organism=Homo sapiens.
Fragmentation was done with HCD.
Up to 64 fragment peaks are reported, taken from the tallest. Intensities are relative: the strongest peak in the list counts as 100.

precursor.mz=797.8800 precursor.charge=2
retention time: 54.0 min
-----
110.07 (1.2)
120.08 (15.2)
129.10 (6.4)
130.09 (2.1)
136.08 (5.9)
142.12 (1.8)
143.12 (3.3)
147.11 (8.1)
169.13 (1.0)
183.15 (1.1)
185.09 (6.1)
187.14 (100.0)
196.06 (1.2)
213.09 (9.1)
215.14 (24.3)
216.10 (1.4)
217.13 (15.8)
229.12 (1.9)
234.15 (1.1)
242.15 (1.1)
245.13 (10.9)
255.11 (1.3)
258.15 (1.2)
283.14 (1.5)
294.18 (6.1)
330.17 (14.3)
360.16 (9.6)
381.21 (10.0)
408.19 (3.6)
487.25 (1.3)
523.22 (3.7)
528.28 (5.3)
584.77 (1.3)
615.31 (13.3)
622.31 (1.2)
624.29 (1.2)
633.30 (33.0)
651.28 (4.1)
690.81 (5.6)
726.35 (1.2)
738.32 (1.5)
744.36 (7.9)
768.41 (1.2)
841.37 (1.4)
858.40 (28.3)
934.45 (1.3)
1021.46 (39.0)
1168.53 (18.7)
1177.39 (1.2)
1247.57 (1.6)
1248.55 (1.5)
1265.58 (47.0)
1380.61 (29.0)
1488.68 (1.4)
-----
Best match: TIDPFYNESFSFK [90%]
Mods: none
Formula: C76H103N15O23
Error: +6.5 ppm
Matched intensity: 94%
Protein match: Synaptotagmin-17 (SYT17, Q9BSW7)
Measured neutral mass: 1593.745 Da
Residues whose order the peaks leave open: T1-I2
Identified fragments: {"a2+": 187.14, "y10+": 1265.58, "y8+": 1021.46, "y10++": 633.30, "y11+": 1380.61, "y7+": 858.40, "b2+": 215.14, "y9+": 1168.53, "int PF-CO": 217.13, "immonium F": 120.08, "b3+": 330.17, "y5+": 615.31, "int PF": 245.13, "y3+": 381.21, "int DPF": 360.16, "int DP": 213.09, "y1+": 147.11, "y6+": 744.36, "y1-H2O+": 129.10, "int DP-CO": 185.09, "y2+": 294.18, "immonium Y": 136.08, "y11++": 690.81, "y4+": 528.28, "int PFYNE": 651.28, "int PFY": 408.19, "y1-NH3+": 130.09, "int ID": 229.12, "y10-H2O+": 1247.57, "y10-NH3+": 1248.55, "y7-NH3+": 841.37, "y9++": 584.77, "y10-H2O++": 624.29}